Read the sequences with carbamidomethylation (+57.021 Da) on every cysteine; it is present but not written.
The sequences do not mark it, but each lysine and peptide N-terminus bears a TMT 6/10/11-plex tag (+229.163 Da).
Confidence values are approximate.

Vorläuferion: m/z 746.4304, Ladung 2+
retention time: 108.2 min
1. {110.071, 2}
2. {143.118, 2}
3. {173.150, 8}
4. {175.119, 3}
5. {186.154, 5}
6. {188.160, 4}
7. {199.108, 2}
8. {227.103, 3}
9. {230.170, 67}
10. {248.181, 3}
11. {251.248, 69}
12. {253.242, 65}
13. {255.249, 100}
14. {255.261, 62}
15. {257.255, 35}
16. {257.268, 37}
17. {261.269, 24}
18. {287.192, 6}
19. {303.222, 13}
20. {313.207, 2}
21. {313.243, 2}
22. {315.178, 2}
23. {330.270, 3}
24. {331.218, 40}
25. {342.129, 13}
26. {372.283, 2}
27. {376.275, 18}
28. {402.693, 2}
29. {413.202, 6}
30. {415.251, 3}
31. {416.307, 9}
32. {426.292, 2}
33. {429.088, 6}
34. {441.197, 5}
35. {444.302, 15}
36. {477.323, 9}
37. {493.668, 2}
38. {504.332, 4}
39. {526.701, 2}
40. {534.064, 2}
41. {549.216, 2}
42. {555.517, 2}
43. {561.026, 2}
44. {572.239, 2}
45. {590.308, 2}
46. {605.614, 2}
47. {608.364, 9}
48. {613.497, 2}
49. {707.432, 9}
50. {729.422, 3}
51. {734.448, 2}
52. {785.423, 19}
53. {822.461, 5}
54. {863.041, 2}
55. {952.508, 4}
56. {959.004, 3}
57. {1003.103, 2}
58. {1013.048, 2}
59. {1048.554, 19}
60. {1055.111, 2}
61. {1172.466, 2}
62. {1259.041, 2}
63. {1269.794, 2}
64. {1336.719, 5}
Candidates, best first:
- TLPEDVMTK 0.99
PTMs: only the fixed ones; Formula: C60[13C]8H116N12[15N]2O20S; Bonds covered: 7 of 8; Residues whose order the peaks leave open: P3-E4
Fragment annotation:
ion	m/z
tag ion	230.170
b1	331.218
y7	1048.554
b5	785.423
y1	376.275
b2	444.302
a1	303.222
PED internal	342.129
y2	477.323
a2	416.307
y4	707.432
y3	608.364
PEDV internal	441.197
y5	822.461
b2-18	426.292
PEDVM internal	572.239

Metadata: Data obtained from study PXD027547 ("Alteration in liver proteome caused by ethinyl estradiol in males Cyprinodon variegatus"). Source organism: Cyprinodon variegatus. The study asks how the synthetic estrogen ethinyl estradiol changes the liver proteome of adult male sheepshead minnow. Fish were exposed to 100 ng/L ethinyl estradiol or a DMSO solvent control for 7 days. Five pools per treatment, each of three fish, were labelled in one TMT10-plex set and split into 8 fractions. Liver proteins extracted in urea/thiourea/CHAPS by sonication, acetone precipitated, trypsin digested, TMT10-plex labelled, pooled, high-pH reversed-phase fractionated into 8 fractions; nanoLC (EASY-nLC) ESI-MS/MS on LTQ Orbitrap Elite. Sample conditions: run type: fraction series; material: liver; sex: male; TMT mix: 5 ethinyl estradiol 100 ng/L pools and 5 solvent control (DMSO) pools; time: 7 days exposure. Protease used: trypsin. Analysis was carried out on LTQ Orbitrap Elite.